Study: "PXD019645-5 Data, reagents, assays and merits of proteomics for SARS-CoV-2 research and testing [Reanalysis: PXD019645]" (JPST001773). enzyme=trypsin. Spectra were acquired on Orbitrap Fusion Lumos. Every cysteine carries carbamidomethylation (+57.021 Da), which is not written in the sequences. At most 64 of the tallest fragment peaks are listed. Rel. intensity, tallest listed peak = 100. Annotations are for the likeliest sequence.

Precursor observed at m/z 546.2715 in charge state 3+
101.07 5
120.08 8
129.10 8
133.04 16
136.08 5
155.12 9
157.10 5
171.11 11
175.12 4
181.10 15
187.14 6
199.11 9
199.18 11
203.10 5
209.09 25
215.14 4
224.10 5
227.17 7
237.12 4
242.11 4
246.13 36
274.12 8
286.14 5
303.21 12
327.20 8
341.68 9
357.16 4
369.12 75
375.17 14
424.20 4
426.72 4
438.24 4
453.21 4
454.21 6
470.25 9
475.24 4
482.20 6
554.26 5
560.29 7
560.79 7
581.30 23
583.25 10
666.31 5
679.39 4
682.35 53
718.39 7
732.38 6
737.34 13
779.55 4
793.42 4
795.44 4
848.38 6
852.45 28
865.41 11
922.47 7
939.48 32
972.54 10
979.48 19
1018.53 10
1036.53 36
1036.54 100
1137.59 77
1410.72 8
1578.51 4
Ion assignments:
ion	m/z
y2	303.21
y4	581.30
y5	682.35
y5^2	341.68
y6	795.44
y7	852.45
y7^2	426.72
y8	939.48
y8^2	470.25
y9	1036.54
y10	1137.59
y12	1410.72
y1-18	129.10
y8-17	922.47
y9-18	1018.53
y10-18^2	560.29
y10-17^2	560.79
b2-18	209.09
b3-18	369.12
b4-18	482.20
b5-18	583.25
b13-17^2	737.34
a2	199.11
internal GI	171.11
internal IT-28	187.14
internal IT	215.14
internal PSG-18	224.10
internal PSG	242.11
internal CI-28	246.13
internal CI	274.12
internal TPS	286.14
internal CIT-18	357.16
internal CIT	375.17
imm. C(cam)	133.04
imm. Y	136.08
Match: EPCITPSGITYDRK
How sure: 0.99
Runners-up: none
Mods: only the fixed ones | Molecular formula: C70H113N19O24S | Monoisotopic mass: 1635.7927 Da | Share of listed intensity explained: 74% | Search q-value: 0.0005 | Measured neutral mass: 1635.793 Da | Stretches of unproven order: E1-P2, C3-I4, Y11-D12, R13-K14